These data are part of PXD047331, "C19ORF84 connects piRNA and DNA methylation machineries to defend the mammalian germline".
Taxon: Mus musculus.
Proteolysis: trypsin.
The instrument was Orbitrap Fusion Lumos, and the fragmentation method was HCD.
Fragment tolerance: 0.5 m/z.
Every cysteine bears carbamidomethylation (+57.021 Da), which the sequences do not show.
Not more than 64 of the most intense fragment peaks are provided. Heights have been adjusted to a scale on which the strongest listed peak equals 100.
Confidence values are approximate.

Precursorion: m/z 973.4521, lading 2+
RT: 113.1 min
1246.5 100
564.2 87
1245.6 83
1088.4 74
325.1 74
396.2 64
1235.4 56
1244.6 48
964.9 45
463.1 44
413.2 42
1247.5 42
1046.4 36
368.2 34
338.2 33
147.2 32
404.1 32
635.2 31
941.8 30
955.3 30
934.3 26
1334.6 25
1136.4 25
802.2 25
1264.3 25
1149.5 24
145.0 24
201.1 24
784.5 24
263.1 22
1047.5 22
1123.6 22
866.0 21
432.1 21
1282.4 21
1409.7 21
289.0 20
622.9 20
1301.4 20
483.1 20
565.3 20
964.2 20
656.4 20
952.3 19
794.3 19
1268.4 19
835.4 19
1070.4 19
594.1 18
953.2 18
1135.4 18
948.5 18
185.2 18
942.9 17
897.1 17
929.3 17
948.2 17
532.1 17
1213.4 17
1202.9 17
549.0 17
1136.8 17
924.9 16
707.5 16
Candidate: [Gln->pyro-Glu]-QANVSEVM[Oxidation]GPVEAAPEYR, 99%
Modifications: cyclisation to pyroglutamate on the N-terminus and oxidation on M8
Monoisotopic mass: 1944.8887 Da
Error: +0.5 ppm
Explained intensity: 27%
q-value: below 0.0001
Protein's organism: Mus musculus
Order not fixed by the main ion series: Q1-V4, G9-P10, E12-A13, P15-E16, Y17-R18
Explained peaks:
| m/z | ion |
|---|---|
| 338.2 | y(2) |
| 396.2 | b(4) |
| 483.1 | b(5) |
| 564.2 | y(4) |
| 565.3 | y(4) isotope |
| 594.1 | b(6)-H2O |
| 635.2 | y(5) |
| 835.4 | y(7) |
| 934.3 | y(8) |
| 964.2 | p-H2O++ |
| 1070.4 | y(10)-H2O |
| 1088.4 | y(10) |
| 1235.4 | y(11) |
| 1334.6 | y(12) |